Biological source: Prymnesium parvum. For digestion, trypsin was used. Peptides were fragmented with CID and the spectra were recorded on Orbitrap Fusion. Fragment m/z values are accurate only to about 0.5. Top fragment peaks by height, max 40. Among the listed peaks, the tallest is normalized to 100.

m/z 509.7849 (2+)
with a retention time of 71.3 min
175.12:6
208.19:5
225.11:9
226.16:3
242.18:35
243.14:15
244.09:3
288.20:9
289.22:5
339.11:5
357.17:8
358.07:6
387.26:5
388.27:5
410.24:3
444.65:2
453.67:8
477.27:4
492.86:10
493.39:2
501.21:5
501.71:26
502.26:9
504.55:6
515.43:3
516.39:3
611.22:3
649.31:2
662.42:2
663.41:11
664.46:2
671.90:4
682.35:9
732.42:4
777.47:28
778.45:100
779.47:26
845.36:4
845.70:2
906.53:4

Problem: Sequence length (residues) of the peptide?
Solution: Length: 8 residues.

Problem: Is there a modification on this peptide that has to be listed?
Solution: No, nothing to report.

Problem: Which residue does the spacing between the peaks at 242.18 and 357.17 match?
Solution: The separation is 114.99, consistent with aspartate (D) at residue mass 115.03.

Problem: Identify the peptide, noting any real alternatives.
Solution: LQDFQVLR
Estimated probability: 0.99

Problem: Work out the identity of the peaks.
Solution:
175.12 y1
225.11 b2-NH3
242.18 b2
288.20 y2
339.11 b3-H2O
357.17 b3
387.26 y3
501.71 p-NH3(2+)
515.43 y4
662.42 y5
777.47 y6

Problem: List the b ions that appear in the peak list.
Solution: b2 and b3.

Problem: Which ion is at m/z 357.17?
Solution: The ion b3 accounts for m/z 357.17: the first 3 residues (LQD), charge 1+.